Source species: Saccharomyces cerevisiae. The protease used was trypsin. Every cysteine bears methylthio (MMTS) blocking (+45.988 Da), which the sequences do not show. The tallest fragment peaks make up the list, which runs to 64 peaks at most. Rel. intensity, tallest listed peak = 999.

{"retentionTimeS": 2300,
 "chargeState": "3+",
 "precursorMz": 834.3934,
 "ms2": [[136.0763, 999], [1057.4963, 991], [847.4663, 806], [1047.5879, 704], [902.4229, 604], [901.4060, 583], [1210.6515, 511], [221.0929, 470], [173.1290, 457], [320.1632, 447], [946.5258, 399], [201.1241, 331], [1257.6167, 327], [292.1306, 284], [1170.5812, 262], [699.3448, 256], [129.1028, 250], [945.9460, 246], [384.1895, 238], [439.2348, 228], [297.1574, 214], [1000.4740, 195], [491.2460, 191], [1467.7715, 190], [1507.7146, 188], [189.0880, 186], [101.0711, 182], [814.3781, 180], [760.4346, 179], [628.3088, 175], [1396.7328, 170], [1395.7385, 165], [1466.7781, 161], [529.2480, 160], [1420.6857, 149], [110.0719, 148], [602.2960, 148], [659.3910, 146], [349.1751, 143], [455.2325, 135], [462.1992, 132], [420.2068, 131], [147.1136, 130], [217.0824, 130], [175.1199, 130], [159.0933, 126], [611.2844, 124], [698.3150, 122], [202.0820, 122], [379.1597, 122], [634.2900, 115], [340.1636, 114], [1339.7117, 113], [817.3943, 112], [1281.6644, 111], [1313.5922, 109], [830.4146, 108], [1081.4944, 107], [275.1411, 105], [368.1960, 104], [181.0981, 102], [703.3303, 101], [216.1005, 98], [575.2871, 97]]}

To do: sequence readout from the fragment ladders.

Precursor neutral mass is 2500.158 Da (m/z 834.3934, charge state 3+).

y fragments, read from the C-terminus, starting with one water and one proton (19.018):
y1 147.1136: +128.0958 = K
y3 349.1751: +202.0615 = maybe A + M, or D + S; order not shown
y4 420.2068: +71.0317 = A
y5 491.2460: +71.0392 = A
y6 628.3088: +137.0628 = H
y7 699.3448: +71.0360 = A
y8 814.3781: +115.0333 = D
y9 901.4060: +87.0279 = S
y10 1000.4740: +99.0680 = V
y11 1057.4963: +57.0223 = G
y12 1170.5812: +113.0849 = L/I
y13 1257.6167: +87.0355 = S
y14 1420.6857: +163.0690 = Y
y15 1507.7146: +87.0289 = S
Mass difference, last y ion to MH+: 993.45 = an unassigned stretch

b series, read from the N-terminus, starting from a proton (1.007):
b2 221.0929: +220.0856 = maybe G + Y; order not shown
b3 320.1632: +99.0703 = V
b5 611.2844: +291.1212 = maybe Q + Y; order not shown
b6 698.3150: +87.0306 = S
b 1081.4944: +383.1794 = an unassigned stretch

Across the two ladders, b 698.3150 to the complement of y 1507.7146: 296.14 = an unassigned stretch

Together the steps give (220.0856 Da)V(291.1212 Da)S(296.14 Da)SYSLGVSDAHAA(202.0615 Da)K, with each open stretch written as its mass. Each L may be isoleucine.

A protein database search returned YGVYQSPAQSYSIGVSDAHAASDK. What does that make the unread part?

YG accounts for the 220.0856 gap (calc. 220.085).
YQ accounts for the 291.1212 gap (calc. 291.122).
PAQ accounts for the 296.14 gap (calc. 296.148).
SD accounts for the 202.0615 gap (calc. 202.059).
Total: 2500.151 Da calculated, 2500.158 Da from the precursor.

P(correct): 99%
Peak assignments: imm(Q) 101.0711, imm(H) 110.0719, y1-H2O+ 129.1028, imm(Y) 136.0763, y1+ 147.1136, internal-SI-CO 173.1290, internal-SI 201.1241, internal-QS 216.1005, b2+ 221.0929, internal-YQ 292.1306, internal-PAQ 297.1574, b3+ 320.1632, y3+ 349.1751, internal-QSPA 384.1895, y4+ 420.2068, y5+ 491.2460, y11++ 529.2480, b5+ 611.2844, y6+ 628.3088, internal-PAQSYS 634.2900, b6+ 698.3150, y7+ 699.3448, y8+ 814.3781, y9+ 901.4060, y18++ 902.4229, y19++ 945.9460, y10+ 1000.4740, y11+ 1057.4963, b10+ 1081.4944, y12+ 1170.5812, y13+ 1257.6167, b12-H2O+ 1313.5922, y14+ 1420.6857, y15+ 1507.7146